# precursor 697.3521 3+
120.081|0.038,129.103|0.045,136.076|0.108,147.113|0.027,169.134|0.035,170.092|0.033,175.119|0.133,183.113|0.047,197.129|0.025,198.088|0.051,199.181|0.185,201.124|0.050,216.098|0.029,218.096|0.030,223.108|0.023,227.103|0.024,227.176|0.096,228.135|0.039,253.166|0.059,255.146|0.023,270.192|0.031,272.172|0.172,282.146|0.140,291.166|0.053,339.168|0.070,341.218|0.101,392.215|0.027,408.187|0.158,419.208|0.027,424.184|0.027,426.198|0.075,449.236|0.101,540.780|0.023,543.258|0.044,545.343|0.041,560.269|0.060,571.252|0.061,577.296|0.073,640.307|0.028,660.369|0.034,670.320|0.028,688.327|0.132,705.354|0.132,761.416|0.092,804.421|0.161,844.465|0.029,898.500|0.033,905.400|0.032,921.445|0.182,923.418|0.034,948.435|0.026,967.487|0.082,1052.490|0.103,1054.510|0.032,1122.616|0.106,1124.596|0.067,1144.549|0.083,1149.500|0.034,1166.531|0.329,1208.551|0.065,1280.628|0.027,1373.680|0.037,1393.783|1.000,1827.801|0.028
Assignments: y1 +K = 147.113, y3 +GS = 291.166, y4 +T = 392.215, y5 +G = 449.236, y6 +Q = 577.296, y7 +Q = 705.354, y8 +V = 804.421, y9 +Y = 967.487, y10 +S = 1054.510, y1-18 = 129.103, y6-17 = 560.269, y7-17 = 688.327, F immonium = 120.081, Y immonium = 136.076
Top candidate: YLEFKQVAGSYVQQGTGSK, almost certain, 99%
Precursor mass error: -6.5 ppm
Share of listed intensity explained: 20%
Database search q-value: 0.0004
Precursor neutral mass: 2089.034 Da

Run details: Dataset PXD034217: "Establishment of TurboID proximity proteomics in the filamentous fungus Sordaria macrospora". The sample was prepared from Sordaria macrospora. Digestion: trypsin. Instrument: Q Exactive HF. Multiply charged fragments may be listed at their singly charged m/z, since the data were charge-deconvoluted.